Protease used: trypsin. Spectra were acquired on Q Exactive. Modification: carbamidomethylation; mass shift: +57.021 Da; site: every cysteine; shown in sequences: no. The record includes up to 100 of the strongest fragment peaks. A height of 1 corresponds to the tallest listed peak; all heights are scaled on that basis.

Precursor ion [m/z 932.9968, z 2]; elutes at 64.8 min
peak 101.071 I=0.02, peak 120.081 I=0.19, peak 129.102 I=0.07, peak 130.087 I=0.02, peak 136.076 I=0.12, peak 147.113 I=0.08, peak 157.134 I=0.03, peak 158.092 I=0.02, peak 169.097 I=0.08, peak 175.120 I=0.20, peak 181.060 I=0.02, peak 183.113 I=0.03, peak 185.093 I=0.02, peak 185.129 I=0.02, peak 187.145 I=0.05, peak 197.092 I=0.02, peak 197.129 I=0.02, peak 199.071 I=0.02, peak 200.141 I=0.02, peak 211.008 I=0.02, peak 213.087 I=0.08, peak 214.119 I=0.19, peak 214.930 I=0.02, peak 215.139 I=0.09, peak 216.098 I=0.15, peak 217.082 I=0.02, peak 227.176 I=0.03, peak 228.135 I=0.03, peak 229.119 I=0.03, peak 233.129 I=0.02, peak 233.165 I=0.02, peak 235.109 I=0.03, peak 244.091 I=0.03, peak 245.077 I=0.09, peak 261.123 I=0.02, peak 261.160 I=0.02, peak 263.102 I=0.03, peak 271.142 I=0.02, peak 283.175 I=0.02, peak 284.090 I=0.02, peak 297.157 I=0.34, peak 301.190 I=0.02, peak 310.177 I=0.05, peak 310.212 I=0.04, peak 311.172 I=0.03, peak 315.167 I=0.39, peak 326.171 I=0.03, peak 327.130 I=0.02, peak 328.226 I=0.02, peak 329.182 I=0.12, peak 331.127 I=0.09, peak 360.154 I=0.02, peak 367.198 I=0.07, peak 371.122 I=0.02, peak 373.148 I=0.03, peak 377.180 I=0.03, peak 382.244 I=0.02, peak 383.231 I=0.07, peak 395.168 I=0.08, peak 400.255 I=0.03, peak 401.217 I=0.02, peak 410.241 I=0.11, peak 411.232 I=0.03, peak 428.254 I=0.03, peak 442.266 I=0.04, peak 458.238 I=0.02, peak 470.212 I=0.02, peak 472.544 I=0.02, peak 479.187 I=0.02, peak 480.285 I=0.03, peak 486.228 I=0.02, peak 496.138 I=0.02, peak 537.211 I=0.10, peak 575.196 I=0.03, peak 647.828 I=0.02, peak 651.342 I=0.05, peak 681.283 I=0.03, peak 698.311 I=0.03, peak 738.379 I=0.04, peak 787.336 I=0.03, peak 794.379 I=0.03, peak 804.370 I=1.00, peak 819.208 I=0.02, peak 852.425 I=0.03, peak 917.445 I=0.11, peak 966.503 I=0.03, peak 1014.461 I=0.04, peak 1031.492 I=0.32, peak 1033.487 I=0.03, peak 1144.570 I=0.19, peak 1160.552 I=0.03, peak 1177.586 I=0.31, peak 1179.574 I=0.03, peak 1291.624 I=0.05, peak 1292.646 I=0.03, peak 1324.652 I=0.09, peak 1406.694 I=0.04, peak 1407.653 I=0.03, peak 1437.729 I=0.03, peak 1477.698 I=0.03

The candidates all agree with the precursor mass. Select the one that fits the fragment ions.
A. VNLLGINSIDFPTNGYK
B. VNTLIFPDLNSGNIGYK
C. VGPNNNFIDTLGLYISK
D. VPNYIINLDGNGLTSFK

B.

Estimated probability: 0.99
Identified fragments: immonium F at 120.081, y1-H2O at 129.102, y1-NH3 at 130.087, immonium Y at 136.076, y1 at 147.113, b2-NH3 at 197.092, b2 at 214.119, b3-H2O at 297.157, y2 at 310.177, TLI-H2O internal at 310.212, NTL-H2O internal at 311.172, b3 at 315.167, PDL internal at 326.171, TLI internal at 328.226, NTL internal at 329.182, FPD internal at 360.154, y3 at 367.198, NSGN internal at 373.148, a4 at 400.255, b4-H2O at 410.241, b4 at 428.254, NTLI internal at 442.266, y4 at 480.285, y6 at 651.342, y7 at 738.379, y8 at 852.425, y11-NH3 at 1160.552, y11 at 1177.586, y12 at 1324.652, y13 at 1437.729
Apparently also in the isolation window: DESGADFLNIPAVCSDR [z=2] - y1 at 175.120, b2 at 245.077, y3 at 377.180, y4 at 537.211, b6 at 575.196, y7 at 804.370, y9 at 1031.492